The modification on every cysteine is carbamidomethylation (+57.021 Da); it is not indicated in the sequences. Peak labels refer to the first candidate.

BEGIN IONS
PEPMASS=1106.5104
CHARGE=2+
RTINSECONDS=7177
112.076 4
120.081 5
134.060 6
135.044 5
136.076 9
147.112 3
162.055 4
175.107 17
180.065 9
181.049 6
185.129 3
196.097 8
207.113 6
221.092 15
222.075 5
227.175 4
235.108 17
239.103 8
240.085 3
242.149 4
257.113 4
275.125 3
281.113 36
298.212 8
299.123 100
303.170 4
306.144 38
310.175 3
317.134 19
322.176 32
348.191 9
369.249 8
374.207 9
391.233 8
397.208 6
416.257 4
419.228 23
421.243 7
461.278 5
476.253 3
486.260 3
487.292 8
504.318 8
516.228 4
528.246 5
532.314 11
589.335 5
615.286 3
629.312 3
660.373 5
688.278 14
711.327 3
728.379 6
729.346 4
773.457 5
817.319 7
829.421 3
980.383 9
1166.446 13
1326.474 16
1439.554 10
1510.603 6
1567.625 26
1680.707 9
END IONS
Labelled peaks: 136.076 imm Y; 147.112 y1; 207.113 a2; 235.108 b2; 242.149 internal-LGA; 298.212 internal-ALL; 306.144 b3; 310.175 y2; 348.191 internal-YAL; 391.233 a4; 397.208 y3; 419.228 b4; 461.278 internal-YALL; 504.318 a5; 528.246 y4; 532.314 b5; 688.278 y5; 773.457 b8; 817.319 y6; 980.383 y7; 1166.446 y9; 1326.474 y10; 1439.554 y11; 1510.603 y12; 1567.625 y13; 1680.707 y14
Top candidate: AYALLLGALCGEYECMSYK
Confidence: secure
Other candidates: none close
Calculated monoisotopic mass: 2211.0050 Da
Precursor error: +0.5 ppm
Bond coverage: 16 of 18
Order taken from the database: A1-Y2, G11-E12

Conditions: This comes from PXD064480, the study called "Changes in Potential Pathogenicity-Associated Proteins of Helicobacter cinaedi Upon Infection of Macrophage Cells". The sample originates from Helicobacter cinaedi CCUG 18818 = ATCC BAA-847. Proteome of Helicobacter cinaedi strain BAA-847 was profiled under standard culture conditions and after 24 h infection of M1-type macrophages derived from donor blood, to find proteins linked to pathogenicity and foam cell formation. Conditions of this sample: strain: ATCC BAA-847. The protease used was trypsin. Spectra were acquired on Q Exactive HF.